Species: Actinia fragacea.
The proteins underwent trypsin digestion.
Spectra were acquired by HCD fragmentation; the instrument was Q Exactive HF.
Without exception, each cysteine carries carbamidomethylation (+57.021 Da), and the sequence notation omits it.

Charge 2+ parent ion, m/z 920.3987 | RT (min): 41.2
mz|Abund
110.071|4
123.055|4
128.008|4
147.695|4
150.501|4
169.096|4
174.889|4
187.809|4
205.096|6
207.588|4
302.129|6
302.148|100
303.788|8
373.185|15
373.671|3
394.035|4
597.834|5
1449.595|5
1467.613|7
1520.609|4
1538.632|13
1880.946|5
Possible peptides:
#1 TYCGSHSNSVTSSVAPW, probability 60%
Measured neutral mass: 1838.783 Da
Identified fragments:
* 205.10 = y1
* 302.15 = y2
* 373.19 = y3
* 1467.61 = b14
* 1538.63 = b15
* 1449.60 = b14-H2O
* 169.10 = AP internal
* 110.07 = imm. H